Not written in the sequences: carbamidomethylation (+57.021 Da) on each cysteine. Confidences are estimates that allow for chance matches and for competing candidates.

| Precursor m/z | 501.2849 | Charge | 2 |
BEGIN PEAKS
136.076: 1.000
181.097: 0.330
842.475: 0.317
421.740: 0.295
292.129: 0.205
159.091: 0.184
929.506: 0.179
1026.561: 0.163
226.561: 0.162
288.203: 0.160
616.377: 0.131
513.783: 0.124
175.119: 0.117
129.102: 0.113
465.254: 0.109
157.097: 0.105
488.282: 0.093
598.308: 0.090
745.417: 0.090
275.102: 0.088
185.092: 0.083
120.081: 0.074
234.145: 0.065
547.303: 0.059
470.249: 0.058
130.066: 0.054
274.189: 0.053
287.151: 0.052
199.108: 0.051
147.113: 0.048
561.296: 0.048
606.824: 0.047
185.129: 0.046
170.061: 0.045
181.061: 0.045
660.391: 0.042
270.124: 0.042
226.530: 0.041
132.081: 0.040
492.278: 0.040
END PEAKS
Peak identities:
- y1, 147.113
- y2, 234.145
- y5, 547.303
- y6, 660.391
- y1-H2O, 129.102
- precursor-H2O²⁺, 492.278
Candidate: QNVLDVVSK (very likely, 90%)
Calculated mass: 1000.5553 Da
Mass error: -0.1 ppm
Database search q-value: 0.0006
Observed mass: 1000.555 Da
Order taken from the database: Q1-V3, D5-V7
Apparently also in the isolation window: YQWPSPEKAEIR, charge 3, m/z 501.92; its peaks: y1 175.119, y2 288.203, b2 292.129, y4 488.282, y5 616.377, y6 745.417, y7 842.475, y8 929.506, y9 1026.561

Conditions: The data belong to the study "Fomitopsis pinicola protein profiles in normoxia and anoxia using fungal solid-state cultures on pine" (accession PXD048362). Material from Fomitopsis pinicola was analysed. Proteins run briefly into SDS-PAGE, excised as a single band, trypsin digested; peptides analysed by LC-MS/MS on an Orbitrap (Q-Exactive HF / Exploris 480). Digestion of the proteins employed trypsin. Data acquired on Orbitrap Exploris 480.